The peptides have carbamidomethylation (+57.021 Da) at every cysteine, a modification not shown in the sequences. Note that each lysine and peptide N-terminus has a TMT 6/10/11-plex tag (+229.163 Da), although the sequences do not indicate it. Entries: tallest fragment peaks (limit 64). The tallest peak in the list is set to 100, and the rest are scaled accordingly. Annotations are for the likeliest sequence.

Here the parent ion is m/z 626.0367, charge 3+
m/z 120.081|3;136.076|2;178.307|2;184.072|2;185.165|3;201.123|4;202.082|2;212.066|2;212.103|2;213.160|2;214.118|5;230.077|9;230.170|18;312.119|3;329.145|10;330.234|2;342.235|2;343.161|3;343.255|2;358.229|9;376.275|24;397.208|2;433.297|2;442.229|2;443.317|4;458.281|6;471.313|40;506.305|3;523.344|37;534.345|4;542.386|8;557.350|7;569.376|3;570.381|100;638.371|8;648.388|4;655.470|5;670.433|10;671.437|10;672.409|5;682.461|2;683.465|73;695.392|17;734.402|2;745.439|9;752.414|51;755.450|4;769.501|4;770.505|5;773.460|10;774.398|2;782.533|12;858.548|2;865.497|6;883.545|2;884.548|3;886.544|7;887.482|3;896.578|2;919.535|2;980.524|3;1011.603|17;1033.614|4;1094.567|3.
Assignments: 376.28 is y1, 523.34 is y2, 638.37 is y3, 695.39 is y4, 752.41 is y5, 865.50 is y6, 980.52 is y7, 1094.57 is y8, 358.23 is b2, 471.31 is b3, 570.38 is b4, 683.47 is b5, 782.53 is b6, 896.58 is b7, 1011.60 is b8, 734.40 is y5-18, 330.23 is a2, 443.32 is a3, 542.39 is a4, 655.47 is a5, 185.17 is int LV-28, 202.08 is int ND-28, 213.16 is int LV, 214.12 is int VN, 230.08 is int ND, 329.15 is int VND, 343.16 is int NDL, 442.23 is int IVND, 120.08 is Imm-F, 230.17 is tag ion
Peptide: GALVIVNDLGGDFK (very strong)
Modifications: only the fixed ones
Theoretical neutral mass: 1875.0871 Da
Explained intensity: 78%
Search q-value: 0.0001
Source protein: Peroxisomal multifunctional enzyme type 2 (Hsd17b4, P51660)
Residues: 33-46
Species: Mus musculus

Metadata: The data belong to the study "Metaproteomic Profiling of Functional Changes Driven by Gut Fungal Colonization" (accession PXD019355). The specimen is from Mus musculus. Jejunal tissue lysed by bead-beating, trypsin digested, TMT 6-plex labelled, C18 nanoLC 120 min gradient, Orbitrap Fusion Lumos with MS2 and MS3 (SPS) acquisition. Conditions of this sample: material: jejunal tissue. enzyme=trypsin. The instrument in this experiment was Orbitrap Fusion Lumos; ions were fragmented by HCD.